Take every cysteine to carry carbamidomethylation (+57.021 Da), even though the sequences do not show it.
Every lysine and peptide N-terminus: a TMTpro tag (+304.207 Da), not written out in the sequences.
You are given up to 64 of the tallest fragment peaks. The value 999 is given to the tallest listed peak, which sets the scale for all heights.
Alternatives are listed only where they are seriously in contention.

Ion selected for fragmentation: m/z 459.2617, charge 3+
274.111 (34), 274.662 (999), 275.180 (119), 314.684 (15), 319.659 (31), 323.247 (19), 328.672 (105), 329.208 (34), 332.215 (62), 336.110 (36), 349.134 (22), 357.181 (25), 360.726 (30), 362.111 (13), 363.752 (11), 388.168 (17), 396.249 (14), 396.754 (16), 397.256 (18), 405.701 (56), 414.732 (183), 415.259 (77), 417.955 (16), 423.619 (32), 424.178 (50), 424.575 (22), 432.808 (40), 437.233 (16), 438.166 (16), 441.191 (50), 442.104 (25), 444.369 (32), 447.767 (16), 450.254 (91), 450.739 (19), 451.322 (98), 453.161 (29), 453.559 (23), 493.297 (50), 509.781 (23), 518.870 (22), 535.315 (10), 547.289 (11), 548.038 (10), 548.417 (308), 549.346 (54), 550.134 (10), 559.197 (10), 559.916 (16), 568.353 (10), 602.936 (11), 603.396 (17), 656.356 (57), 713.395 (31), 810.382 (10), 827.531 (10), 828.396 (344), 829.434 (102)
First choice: STYGDPK, 99%
Formula: C49[13C]14H100N10[15N]4O19
Error: -0.5 ppm
Share of listed intensity explained: 19%
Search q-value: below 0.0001
Protein's organism: Streptomyces formicae
Residues whose order the peaks leave open: S1-T2
Peak identities: 332.215 is y3++; 360.726 is y4++; 451.322 is y1; 493.297 is b2; 656.356 is b3; 713.395 is b4; 810.382 is b5-H2O; 828.396 is b5

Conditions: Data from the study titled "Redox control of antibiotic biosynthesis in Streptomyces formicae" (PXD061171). Species of origin: Streptomyces formicae. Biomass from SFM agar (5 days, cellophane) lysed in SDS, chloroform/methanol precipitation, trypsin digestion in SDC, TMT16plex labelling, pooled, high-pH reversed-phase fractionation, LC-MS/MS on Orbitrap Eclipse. Experimental condition: material: whole-cell biomass; medium: SFM agar; time: 5 days growth. Proteolysis was carried out with trypsin. Note that the data were acquired on Orbitrap Eclipse with CID fragmentation.